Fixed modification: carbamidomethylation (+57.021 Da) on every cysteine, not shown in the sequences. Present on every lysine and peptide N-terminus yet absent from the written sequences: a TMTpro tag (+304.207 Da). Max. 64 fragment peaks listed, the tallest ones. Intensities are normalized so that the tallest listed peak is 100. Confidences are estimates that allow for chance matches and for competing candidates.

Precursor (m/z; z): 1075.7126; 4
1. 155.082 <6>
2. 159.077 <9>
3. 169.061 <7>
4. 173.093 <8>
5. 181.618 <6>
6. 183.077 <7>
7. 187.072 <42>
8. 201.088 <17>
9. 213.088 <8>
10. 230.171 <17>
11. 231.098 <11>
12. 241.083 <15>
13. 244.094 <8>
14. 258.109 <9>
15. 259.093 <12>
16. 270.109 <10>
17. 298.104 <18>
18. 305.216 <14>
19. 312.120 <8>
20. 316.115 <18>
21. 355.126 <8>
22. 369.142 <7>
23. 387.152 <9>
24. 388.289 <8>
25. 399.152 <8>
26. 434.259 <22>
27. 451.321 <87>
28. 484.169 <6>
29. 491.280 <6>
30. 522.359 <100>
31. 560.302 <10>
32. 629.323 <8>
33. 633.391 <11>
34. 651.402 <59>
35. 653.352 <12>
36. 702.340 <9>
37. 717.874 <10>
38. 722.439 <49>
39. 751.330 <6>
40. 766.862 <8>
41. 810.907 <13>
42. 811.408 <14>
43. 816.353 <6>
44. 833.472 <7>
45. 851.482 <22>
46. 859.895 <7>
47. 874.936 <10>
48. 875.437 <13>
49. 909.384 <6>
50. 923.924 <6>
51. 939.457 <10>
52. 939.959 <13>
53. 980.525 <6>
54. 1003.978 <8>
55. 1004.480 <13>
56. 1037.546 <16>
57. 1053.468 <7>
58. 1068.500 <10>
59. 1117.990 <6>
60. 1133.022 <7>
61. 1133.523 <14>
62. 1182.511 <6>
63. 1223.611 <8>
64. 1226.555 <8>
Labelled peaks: y2 522.359 | y1 451.321 | y3 651.402 | y4 722.439 | EG internal 187.072 | b1 434.259 | y5 851.482 | EGE internal 316.115 | EGE-18 internal 298.104 | EA internal 201.088 | y7 1037.546 | EE-18 internal 241.083 | cleaved tag 305.216 | EE internal 259.093 | y3-18 633.391 | ET internal 231.098 | b3-98 560.302 | EQ internal 258.109 | EQE internal 387.152 | EG-28 internal 159.077 | b7-98^2 702.340 | b8-98^2 766.862 | y9 1223.611 | ET-18 internal 213.088 | EA-28 internal 173.093 | GEG internal 244.094 | EQE-18 internal 369.142 | y5-18 833.472 | EG-18 internal 169.061 | b10-98^2 859.895 | EA-18 internal 183.077 | b2 491.280 | b11-98^2 923.924 | b7^2 751.330 | y6 980.525
Likeliest peptide: EGS(+79.97)S(+79.97)EKDEGEQEEEEGETEAEGEGEEAEAK
P(correct): 0.99
Modifications: phosphorylation on S3 and phosphorylation on S4
Theoretical neutral mass: 4298.8094 Da
Explained intensity: 71%
Backbone bonds with an ion: 11 of 29
Protein match: Neurofilament medium polypeptide (Nefm, P08553)
Observed mass: 4298.821 Da
Order taken from the database: S3-D7, E8-E21, G22-E23

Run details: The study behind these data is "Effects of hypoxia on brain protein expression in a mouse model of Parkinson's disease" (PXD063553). In terms of species, the sample is from Mus musculus. Conditions of this sample: strain: C57BL/6J; material: substantia nigra; extract: phosphopeptide enrichment (Fe-NTA); method: TMTpro multiplex, Orbitrap LC-MS/MS; mixed conditions: alpha-synuclein monomer or preformed fibril injection, normoxia (21% oxygen) or hypoxia (11% oxygen). Cleavage enzyme: trypsin. Fragmentation method: HCD.